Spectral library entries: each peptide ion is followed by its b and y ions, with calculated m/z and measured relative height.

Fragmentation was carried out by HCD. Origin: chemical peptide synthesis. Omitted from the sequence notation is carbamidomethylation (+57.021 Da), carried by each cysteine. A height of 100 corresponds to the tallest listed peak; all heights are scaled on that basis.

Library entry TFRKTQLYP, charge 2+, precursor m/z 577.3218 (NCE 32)
116.071;100%[y1] 249.123;10%[b2] 279.134;54%[y2] 381.716;8%[b6 2+] 405.224;12%[b3] 438.259;33%[b7 2+]
519.790;69%[b8 2+] 533.319;6%[b4] 634.367;7%[b5] 762.426;33%[b6] 875.510;54%[b7] 1038.573;70%[b8]

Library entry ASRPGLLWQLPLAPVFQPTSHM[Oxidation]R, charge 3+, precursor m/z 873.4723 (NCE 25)
175.119;2%[y1] 315.178;7%[b3] 322.154;3%[y2] 372.677;19%[y6 2+] 436.706;2%[y7 2+] 441.253;9%[b8 2+]
459.213;3%[y3] 505.283;43%[b9 2+] 510.240;13%[y8 2+] 546.245;3%[y4] 559.774;1%[y9 2+] 561.825;54%[b10 2+]
582.336;5%[b6] 608.301;100%[y10 2+] 610.351;28%[b11 2+] 643.819;22%[y11 2+] 647.293;2%[y5] 666.893;23%[b12 2+]
695.420;17%[b7] 702.411;57%[b13 2+] 744.346;71%[y6] 748.888;51%[y13 2+] 750.938;9%[b14 2+] 800.472;10%[b15 2+]
805.430;7%[y14 2+] 872.404;22%[y7] 881.499;12%[b8] 938.036;8%[b17 2+] 1009.558;25%[b9] 1019.473;21%[y8]
1118.541;6%[y9] 1122.642;61%[b10] 1152.620;10%[y20 2+] 1215.594;82%[y10] 1222.649;2%[b22 2+] 1286.631;10%[y11]
1332.779;9%[b12] 1399.715;3%[y12] 1403.816;51%[b13] 1496.768;22%[y13] 1599.937;5%[b15] 1747.005;2%[b16]
1875.064;2%[b17]

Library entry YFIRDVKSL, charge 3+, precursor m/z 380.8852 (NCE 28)
132.102;33%[y1] 219.134;68%[y2] 311.139;6%[b2] 347.229;9%[y3] 348.179;1%[b5 2+] 359.216;19%[y6 2+]
415.758;70%[y7 2+] 446.297;7%[y4] 461.761;1%[b7 2+] 489.293;100%[y8 2+] 505.277;4%[b8 2+] 561.324;2%[y5]
695.351;7%[b5] 717.425;16%[y6] 794.420;5%[b6] 830.509;2%[y7]

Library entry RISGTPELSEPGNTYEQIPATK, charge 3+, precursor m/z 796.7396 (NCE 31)
147.113;5%[y1] 248.160;13%[y2] 270.192;1%[b2] 306.677;3%[b6 2+] 319.198;5%[y3] 371.198;7%[b7 2+]
414.246;2%[b4] 416.250;100%[y4] 427.740;7%[b8 2+] 471.256;7%[b9 2+] 515.294;31%[b5] 529.334;7%[y5]
657.393;7%[y6] 659.836;58%[y12 2+] 720.360;4%[b14 2+] 724.357;1%[y13 2+] 741.389;56%[b7] 786.436;13%[y7]
854.473;21%[b8] 866.413;1%[b16 2+] 930.442;1%[b17 2+] 941.505;15%[b9] 949.499;15%[y8] 986.984;3%[b18 2+]
1050.547;7%[y9] 1070.548;80%[b10] 1164.589;5%[y10] 1221.611;7%[y11] 1224.622;4%[b12] 1318.664;31%[y12]
1338.665;2%[b13] 1439.713;2%[b14] 1447.706;1%[y13] 1534.738;1%[y14] 1731.818;1%[b16]

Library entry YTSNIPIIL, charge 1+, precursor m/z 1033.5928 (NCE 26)
245.186;10%[y2] 265.118;2%[b2] 352.150;1%[b3] 358.270;1%[y3] 455.323;100%[y4] 466.193;18%[b4]
568.407;5%[y5] 579.277;52%[b5] 676.330;8%[b6] 682.450;1%[y6] 769.482;1%[y7] 789.414;17%[b7]
870.529;1%[y8] 902.498;16%[b8]

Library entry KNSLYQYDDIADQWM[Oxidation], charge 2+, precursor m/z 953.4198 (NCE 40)
166.053;100%[y1] 243.145;15%[b2] 330.177;8%[b3] 352.133;67%[y2] 443.261;13%[b4] 480.191;2%[y3]
606.325;14%[b5] 734.383;9%[b6] 897.446;6%[b7] 1012.473;5%[b8] 1127.500;22%[b9]

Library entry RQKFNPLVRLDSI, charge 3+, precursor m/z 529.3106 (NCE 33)
132.102;21%[y1] 207.135;1%[b3 2+] 219.134;17%[y2] 280.669;13%[b4 2+] 285.167;13%[b2] 334.161;1%[y3]
337.690;21%[b5 2+] 386.217;28%[b6 2+] 413.262;15%[b3] 442.759;27%[b7 2+] 447.245;1%[y4] 456.779;64%[y8 2+]
492.293;6%[b8 2+] 513.801;1%[y9 2+] 560.330;31%[b4] 570.343;7%[b9 2+] 587.335;1%[y10 2+] 603.346;19%[y5]
626.885;2%[b10 2+] 674.373;49%[b5] 684.399;36%[b11 2+] 702.414;100%[y6] 727.915;23%[b12 2+] 815.499;32%[y7]
912.551;73%[y8] 1026.594;6%[y9] 1173.663;1%[y10] 1301.758;1%[y11]

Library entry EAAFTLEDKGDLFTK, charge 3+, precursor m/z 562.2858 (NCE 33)
147.113;16%[y1] 201.087;13%[b2] 248.160;26%[y2] 272.124;3%[b3] 395.229;10%[y3] 404.732;5%[y7 2+]
462.245;13%[y8 2+] 508.313;18%[y4] 526.767;18%[y9 2+] 583.309;54%[y10 2+] 623.340;4%[y5] 633.832;100%[y11 2+]
680.361;28%[y6] 707.367;34%[y12 2+] 742.885;20%[y13 2+] 778.404;4%[y14 2+] 808.456;15%[y7] 923.483;22%[y8]
1052.526;27%[y9] 1062.510;1%[b10] 1165.610;8%[y10] 1266.658;4%[y11]

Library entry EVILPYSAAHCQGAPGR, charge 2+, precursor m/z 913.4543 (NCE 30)
175.119;5%[y1] 229.118;82%[b2] 329.193;20%[y3] 342.202;60%[b3] 455.286;3%[b4] 457.252;10%[y5]
556.257;9%[y11 2+] 585.310;7%[y6] 637.788;4%[y12 2+] 686.315;79%[y13 2+] 742.857;15%[y14 2+] 745.341;17%[y7]
882.400;19%[y8] 953.437;16%[y9] 1024.474;14%[y10] 1111.506;18%[y11] 1274.569;11%[y12] 1371.622;100%[y13]
1484.706;11%[y14]

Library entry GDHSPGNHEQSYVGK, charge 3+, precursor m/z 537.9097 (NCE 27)
147.113;24%[y1] 204.134;40%[y2] 310.115;50%[b3] 397.147;43%[b4] 401.665;35%[b8 2+] 466.186;40%[b9 2+]
474.233;11%[y8 2+] 573.732;22%[b11 2+] 608.291;100%[y11 2+] 651.807;98%[y12 2+] 655.263;22%[b12 2+] 681.357;36%[y6]
704.797;29%[b13 2+] 733.308;13%[b14 2+] 810.399;35%[y7]

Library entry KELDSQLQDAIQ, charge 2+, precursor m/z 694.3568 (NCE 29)
147.076;100%[y1] 258.145;2%[b2] 260.160;30%[y2] 331.198;2%[y3] 351.177;1%[b6 2+] 371.229;5%[b3]
407.719;3%[b7 2+] 446.225;3%[y4] 471.748;5%[b8 2+] 486.256;8%[b4] 529.262;27%[b9 2+] 564.780;15%[b10 2+]
573.288;3%[b5] 574.283;3%[y5] 701.346;13%[b6] 814.430;15%[b7] 815.426;3%[y7] 942.489;8%[b8]
1057.516;11%[b9] 1128.553;42%[b10] 1241.637;26%[b11]